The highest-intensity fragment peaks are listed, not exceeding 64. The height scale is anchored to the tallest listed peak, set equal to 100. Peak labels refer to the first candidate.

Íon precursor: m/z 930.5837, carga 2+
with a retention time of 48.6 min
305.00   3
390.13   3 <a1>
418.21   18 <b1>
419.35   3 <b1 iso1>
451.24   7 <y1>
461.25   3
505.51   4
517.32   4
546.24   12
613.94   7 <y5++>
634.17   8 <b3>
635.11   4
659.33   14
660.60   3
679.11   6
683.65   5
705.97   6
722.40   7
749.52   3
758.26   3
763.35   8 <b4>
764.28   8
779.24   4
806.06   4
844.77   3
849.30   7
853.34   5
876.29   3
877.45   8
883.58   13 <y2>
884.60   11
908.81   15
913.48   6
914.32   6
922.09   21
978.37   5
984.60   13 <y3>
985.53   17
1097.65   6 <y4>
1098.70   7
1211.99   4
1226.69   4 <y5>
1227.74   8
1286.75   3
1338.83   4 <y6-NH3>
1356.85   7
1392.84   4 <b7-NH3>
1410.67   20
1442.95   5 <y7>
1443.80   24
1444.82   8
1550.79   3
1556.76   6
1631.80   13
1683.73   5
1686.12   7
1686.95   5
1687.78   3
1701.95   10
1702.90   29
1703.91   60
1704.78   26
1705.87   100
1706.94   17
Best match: (+304.21)-ISEEITK(+304.21)K(+304.21), 0.99
Molecular formula: C65[13C]21H149N13[15N]6O24 | Theoretical neutral mass: 1859.1549 Da | Mass error: -1.1 ppm | Cleavages seen: 6 of 7 | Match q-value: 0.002 | Protein match: Titin (TTN, Q8WZ42) | Location: 539-546 | Residues the ladder does not order: S2-E3

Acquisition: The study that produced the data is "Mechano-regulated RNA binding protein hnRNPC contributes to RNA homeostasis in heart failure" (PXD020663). Derived from Homo sapiens. The study asks how extracellular matrix remodelling in heart failure changes the RNA-binding protein hnRNPC, its localisation to the sarcomeric Z-disk, and alternative splicing. The proteomics part uses hnRNPC immunoprecipitation and TMT-labelled quantitative proteomics. Enzymatic digestion was performed using trypsin. The mass spectrometer used was Orbitrap Fusion Lumos, with CID as the fragmentation method. Fragments were measured at unit resolution, so match them within 0.5 m/z.